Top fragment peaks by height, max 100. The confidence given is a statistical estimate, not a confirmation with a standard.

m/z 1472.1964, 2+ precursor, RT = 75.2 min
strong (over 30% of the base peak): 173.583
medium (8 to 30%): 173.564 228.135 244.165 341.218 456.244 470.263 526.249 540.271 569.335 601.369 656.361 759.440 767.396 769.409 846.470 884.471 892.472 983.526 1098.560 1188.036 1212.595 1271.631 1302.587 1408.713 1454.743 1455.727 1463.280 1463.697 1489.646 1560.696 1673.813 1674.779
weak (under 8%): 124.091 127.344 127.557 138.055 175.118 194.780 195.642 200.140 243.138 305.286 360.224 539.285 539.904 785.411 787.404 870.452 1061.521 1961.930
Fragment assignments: 360.224 -> y3 +NVK, 601.369 -> y5 +LQ, 759.440 -> y7 +SA, 846.470 -> y8 +S, 983.526 -> y9 +H, 1098.560 -> y10 +D, 1212.595 -> y11 +N, 1489.646 -> y13 +C(mmts)Q, 1560.696 -> y14 +A, 1188.036 -> y21++, 228.135 -> b2 +NL, 341.218 -> b3 +L, 470.263 -> b4 +E, 569.335 -> b5 +V, 656.361 -> b6 +S, 785.411 -> b7 +E, 884.471 -> b8 +V, 1454.743 -> b13, 767.396 -> b7-H2O, 200.140 -> a2, 1463.697 -> precursor-NH3++
Plausible peptides:
- NLLEVSEVEQELAC(mmts)QNDHSSALQNVK | 99%
Mods: methylthio (MMTS) blocking on C14
Chemical formula: C121H199N35O46S2
Monoisotopic mass: 2942.3750 Da
Precursor error: +1.1 ppm
Protein match: Vacuolar protein sorting-associated protein 45 (Vps45, P97390)
Position in protein: 346-371

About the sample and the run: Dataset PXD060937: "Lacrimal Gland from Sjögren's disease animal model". The sample was taken from Mus musculus. The proteins had been digested by trypsin. How were the spectra acquired? On Orbitrap Fusion ETD, using HCD.